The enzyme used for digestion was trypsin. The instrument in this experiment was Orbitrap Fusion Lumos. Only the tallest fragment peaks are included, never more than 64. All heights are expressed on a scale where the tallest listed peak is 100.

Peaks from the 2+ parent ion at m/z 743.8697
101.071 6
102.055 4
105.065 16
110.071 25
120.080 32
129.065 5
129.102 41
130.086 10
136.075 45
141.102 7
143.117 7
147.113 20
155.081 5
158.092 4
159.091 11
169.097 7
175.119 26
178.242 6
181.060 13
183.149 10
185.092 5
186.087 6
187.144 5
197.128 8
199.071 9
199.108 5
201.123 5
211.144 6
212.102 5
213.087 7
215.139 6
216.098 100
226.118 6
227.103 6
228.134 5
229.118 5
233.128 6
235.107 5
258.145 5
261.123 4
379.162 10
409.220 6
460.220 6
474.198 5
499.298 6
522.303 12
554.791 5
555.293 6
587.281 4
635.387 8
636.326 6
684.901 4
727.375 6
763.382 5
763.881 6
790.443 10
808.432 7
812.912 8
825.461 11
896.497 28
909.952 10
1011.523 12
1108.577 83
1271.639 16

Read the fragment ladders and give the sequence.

Given a precursor m/z of 743.8697 and a charge of 2+, the neutral mass equals 1485.725 Da.

y series, read from the C-terminus, beginning at water plus a proton (19.018):
y1 175.119: +156.101 = R
y3 409.220: +234.101 = a gap (could be A + Y, or F + S, or H + P, in either order)
y4 522.303: +113.083 = L/I
y5 635.387: +113.084 = L/I
y6 825.461: +190.074 = W(+3.99)
y7 896.497: +71.036 = A
y8 1011.523: +115.026 = D
y9 1108.577: +97.054 = P
y10 1271.639: +163.062 = Y
From the final y ion to the whole peptide (MH+): 215.09 = a gap (could be N + T, or Q + S, in either order)

b series | from N-terminus | start H+ (1.007):
b2 216.098: +215.091 = a gap (could be N + T, or Q + S, in either order)
b3 379.162: +163.064 = Y

That gives [215.091]YPDAW[Trp->Kynurenin]LL[234.101]R; these steps do not settle the rest. Mass does not tell L from I, so L stands for either.

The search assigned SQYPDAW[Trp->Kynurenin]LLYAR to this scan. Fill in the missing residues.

The gap of 215.091 is SQ, calculated 215.091.
The gap of 234.101 is YA, calculated 234.100.
Total: 1485.725 Da calculated, 1485.725 Da from the precursor.

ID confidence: 90%
Identified fragments: 101.07 -> Q immonium; 136.08 -> Y immonium; 158.09 -> y1-NH3; 159.09 -> W immonium; 175.12 -> y1; 185.09 -> internal-PD-CO; 199.07 -> b2-NH3; 213.09 -> internal-PD; 216.10 -> b2; 233.13 -> internal-YP-CO; 235.11 -> internal-YA; 261.12 -> internal-YP; 379.16 -> b3; 409.22 -> y3; 474.20 -> internal-PDAW[Trp->Kynurenin]; 522.30 -> y4; 554.79 -> y9^2+; 555.29 -> y9^2+ isotope; 587.28 -> internal-PDAW[Trp->Kynurenin]L; 635.39 -> y5; 636.33 -> y10^2+; 808.43 -> y6-NH3; 825.46 -> y6; 896.50 -> y7; 1011.52 -> y8; 1108.58 -> y9; 1271.64 -> y10